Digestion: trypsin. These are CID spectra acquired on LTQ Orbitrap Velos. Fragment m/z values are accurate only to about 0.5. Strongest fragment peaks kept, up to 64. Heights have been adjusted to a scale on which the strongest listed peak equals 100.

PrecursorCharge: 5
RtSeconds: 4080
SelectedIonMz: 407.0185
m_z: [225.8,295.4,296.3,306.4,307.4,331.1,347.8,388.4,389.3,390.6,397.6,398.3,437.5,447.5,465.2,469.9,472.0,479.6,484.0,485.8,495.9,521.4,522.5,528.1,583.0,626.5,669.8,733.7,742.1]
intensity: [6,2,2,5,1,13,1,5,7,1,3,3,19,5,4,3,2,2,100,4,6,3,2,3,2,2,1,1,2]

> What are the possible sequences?
VGEYKDIVHPISQDFRK - near certain

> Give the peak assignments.
331.1 (y(8)+++), 484.0 (b(13)-H2O+++ or b(13)-NH3+++), 485.8 (y(12)+++), 495.9 (y(8)++), 521.4 (b(9)++)

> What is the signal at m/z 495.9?
The peak at m/z 495.9 belongs to y(8)++, i.e. the last 8 residues (PISQDFRK), charge 2+.

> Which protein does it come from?
Putative septation protein SpoVG (spoVG, O51726), residues 57 to 73.

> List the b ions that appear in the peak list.
b9.